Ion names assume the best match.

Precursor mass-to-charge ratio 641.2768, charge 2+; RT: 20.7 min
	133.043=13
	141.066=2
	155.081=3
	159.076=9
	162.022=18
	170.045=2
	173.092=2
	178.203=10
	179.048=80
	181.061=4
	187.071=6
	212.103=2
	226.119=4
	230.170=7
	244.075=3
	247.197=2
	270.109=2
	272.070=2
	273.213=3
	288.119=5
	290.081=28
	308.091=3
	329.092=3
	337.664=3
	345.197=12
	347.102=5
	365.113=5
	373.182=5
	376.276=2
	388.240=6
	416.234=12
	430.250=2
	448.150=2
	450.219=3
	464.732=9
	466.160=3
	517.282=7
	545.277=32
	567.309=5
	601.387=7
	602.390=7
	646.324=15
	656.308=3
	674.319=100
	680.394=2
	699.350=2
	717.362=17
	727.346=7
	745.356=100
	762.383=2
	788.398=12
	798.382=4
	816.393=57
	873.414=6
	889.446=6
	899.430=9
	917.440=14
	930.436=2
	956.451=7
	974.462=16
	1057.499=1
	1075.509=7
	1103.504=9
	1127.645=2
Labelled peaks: imm. C(cam) 133.04, internal-TG-H2O 141.07, internal-AT-H2O 155.08, internal-TG 159.08, internal-AT 173.09, y1 179.05, internal-GE 187.07, whole tag 230.17, internal-TGE-H2O 270.11, internal-TGE 288.12, y2-H2O 290.08, y2 308.09, b1 345.20, y3-H2O 347.10, y3 365.11, a2 388.24, b2 416.23, y4-H2O 448.15, y4 466.16, a3 517.28, b3 545.28, a4 646.32, b4-H2O 656.31, b4 674.32, a5 717.36, b5-H2O 727.35, b5 745.36, a6 788.40, b6-H2O 798.38, b6 816.39, a7 889.45, b7-H2O 899.43, b7 917.44, b8-H2O 956.45, b8 974.46, a9 1075.51, b9 1103.50
Suggested sequence: [TMT6plex]-DAEEAATGEC[Carbamidomethyl] (prob. 99%)
Elemental formula: C47[13C]4H81N12[15N]O23S | Theoretical neutral mass: 1280.5394 Da | Intensity explained: 85% | Bonds covered: 9 of 9 | Protein: Kininogen-1 (Kng1, O08677) | Taxon: Mus musculus | Measured neutral mass: 1280.539 Da | Residues the ladder does not order: none

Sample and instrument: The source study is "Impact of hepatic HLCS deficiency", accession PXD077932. Taxon: Mus musculus. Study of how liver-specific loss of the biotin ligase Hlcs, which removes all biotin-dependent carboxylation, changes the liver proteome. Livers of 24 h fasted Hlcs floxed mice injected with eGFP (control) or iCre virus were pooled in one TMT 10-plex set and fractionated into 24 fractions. The sample was digested using trypsin. The mass spectrometer used was Orbitrap Fusion Lumos, with HCD as the fragmentation method.